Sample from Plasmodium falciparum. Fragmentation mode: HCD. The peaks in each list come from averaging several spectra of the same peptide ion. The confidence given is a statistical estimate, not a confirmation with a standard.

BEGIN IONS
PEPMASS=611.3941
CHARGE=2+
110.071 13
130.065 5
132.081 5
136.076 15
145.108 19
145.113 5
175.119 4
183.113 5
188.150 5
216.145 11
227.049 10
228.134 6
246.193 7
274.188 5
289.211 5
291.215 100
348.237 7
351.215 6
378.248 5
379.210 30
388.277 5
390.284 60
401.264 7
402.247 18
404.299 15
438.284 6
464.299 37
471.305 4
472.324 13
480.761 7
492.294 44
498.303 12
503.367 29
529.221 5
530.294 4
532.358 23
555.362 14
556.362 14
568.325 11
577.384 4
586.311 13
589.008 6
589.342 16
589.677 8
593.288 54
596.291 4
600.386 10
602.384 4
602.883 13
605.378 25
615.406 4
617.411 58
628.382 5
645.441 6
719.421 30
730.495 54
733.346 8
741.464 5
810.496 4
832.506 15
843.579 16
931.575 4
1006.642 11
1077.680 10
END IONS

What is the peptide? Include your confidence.
(+144.10)-AYILNLVK(+144.10)
Match confidence: firm

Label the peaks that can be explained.
136.08 imm. Y; 145.11 tag ion; 188.15 a1; 216.15 b1; 228.13 internal-LN; 274.19 y1-NH3; 291.22 y1; 351.22 a2; 379.21 b2; 390.28 y2; 464.30 a3; 492.29 b3; 503.37 y3; 577.38 a4; 600.39 y4-NH3; 602.38 precursor-H2O++; 602.88 precursor-NH3++; 605.38 b4; 617.41 y4; 719.42 b5; 730.50 y5; 832.51 b6; 843.58 y6; 931.58 b7; 1006.64 y7

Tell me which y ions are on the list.
y1, y2, y3, y4, y5, y6 and y7.

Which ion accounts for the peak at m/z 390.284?
m/z 390.284 is due to y2, that is, the last 2 residues (VK), charge 1+.